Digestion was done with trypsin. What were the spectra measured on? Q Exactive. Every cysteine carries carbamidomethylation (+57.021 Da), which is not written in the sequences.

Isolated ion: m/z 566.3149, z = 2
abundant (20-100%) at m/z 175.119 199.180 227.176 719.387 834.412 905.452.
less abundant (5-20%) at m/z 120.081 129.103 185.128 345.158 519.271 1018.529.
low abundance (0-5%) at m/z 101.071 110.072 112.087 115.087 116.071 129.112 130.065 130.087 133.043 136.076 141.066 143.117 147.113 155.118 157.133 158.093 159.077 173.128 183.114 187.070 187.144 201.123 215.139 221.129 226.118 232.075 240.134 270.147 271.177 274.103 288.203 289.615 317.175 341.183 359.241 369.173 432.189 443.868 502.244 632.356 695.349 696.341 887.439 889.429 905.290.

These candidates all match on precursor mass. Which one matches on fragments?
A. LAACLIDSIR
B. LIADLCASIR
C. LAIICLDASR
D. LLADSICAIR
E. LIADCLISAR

Option D, LLADSICAIR.

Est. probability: 99%
Peak labels:
- y1, 175.119
- y2, 288.203
- y3, 359.241
- y4, 519.271
- y5, 632.356
- y6, 719.387
- y7, 834.412
- y8, 905.452
- y9, 1018.529
- b2, 227.176
- y1-NH3, 158.093
- y2-NH3, 271.177
- y4-NH3, 502.244
- y8-H2O, 887.439
- a2, 199.180
- internal-LA-CO, 157.133
- internal-AD-CO, 159.077
- internal-SI-CO, 173.128
- internal-SI-H2O, 183.114
- internal-LA, 185.128
- internal-AD, 187.070
- internal-SI, 201.123
- internal-CA, 232.075
- internal-ADS, 274.103
- internal-ICA, 345.158
- internal-SICA, 432.189
- imm. R-NH3, 112.087
- imm. C(cam), 133.043